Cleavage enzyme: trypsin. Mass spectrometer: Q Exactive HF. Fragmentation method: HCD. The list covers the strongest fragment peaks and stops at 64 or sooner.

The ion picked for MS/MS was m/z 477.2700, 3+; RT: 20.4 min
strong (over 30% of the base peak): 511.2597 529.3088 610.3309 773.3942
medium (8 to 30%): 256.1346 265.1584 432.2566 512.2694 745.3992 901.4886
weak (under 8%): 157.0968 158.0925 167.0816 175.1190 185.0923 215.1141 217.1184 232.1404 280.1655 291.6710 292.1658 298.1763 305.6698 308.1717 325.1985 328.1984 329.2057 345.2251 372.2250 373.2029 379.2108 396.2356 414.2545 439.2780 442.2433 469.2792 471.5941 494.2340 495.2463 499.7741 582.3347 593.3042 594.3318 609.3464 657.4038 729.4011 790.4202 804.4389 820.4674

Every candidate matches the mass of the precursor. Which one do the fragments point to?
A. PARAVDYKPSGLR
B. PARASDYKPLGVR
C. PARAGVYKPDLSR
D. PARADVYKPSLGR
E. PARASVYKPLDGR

D
Matched b and y ion counts: 15 for A, 3 for B, 3 for C, 18 for D and 8 for E.

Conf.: 0.99
Labelled peaks: int. PS-CO at 157.0968 | y1-NH3 at 158.0925 | int. PS-H2O at 167.0816 | y1 at 175.1190 | int. PS at 185.0923 | y2-NH3 at 215.1141 | y2 at 232.1404 | b5(2+) at 256.1346 | y5(2+) at 265.1584 | int. PSL-H2O at 280.1655 | int. YK at 292.1658 | int. PSL at 298.1763 | b6(2+) at 305.6698 | b3-NH3 at 308.1717 | b3 at 325.1985 | y3-NH3 at 328.1984 | y6(2+) at 329.2057 | y3 at 345.2251 | b4-NH3 at 379.2108 | b4 at 396.2356 | y4 at 432.2566 | b8-H2O(2+) at 442.2433 | parent-NH3(3+) at 471.5941 | b5-NH3 at 494.2340 | b9(2+) at 499.7741 | b5 at 511.2597 | y5 at 529.3088 | a6 at 582.3347 | b6-NH3 at 593.3042 | b6 at 610.3309 | y6 at 657.4038 | a7 at 745.3992 | b7 at 773.3942 | y7 at 820.4674 | b8 at 901.4886